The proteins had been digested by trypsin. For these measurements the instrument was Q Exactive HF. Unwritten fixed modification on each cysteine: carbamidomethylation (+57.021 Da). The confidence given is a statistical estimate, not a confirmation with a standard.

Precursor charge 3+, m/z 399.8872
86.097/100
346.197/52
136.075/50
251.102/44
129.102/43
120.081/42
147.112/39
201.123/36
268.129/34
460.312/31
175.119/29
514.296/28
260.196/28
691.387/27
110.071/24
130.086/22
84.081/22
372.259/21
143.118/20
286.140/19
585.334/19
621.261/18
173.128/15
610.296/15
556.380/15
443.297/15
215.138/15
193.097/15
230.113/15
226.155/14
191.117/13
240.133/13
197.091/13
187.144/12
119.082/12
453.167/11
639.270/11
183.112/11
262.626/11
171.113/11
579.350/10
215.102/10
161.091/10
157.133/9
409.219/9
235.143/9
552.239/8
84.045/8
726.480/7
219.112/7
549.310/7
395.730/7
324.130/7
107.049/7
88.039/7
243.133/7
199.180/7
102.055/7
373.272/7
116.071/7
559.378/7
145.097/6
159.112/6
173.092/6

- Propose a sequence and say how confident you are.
  ADHEVSVSILK
Estimated probability: 0.99
Also possible: none

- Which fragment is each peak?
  {"84.045": "immonium E-H2O", "84.081": "immonium K-NH3", "86.097": "immonium L/I", "88.039": "immonium D", "102.055": "immonium E", "110.071": "immonium H", "129.102": "y1-H2O+", "130.086": "y1-NH3+", "147.112": "y1+", "187.144": "y3++", "260.196": "y2+", "324.130": "b3+", "453.167": "b4+", "460.312": "y4+", "552.239": "b5+", "559.378": "y5+", "621.261": "b6-H2O+", "639.270": "b6+"}

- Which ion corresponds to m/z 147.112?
  Peak at m/z 147.112, assigned y1+: the last residue (K), charge 1+.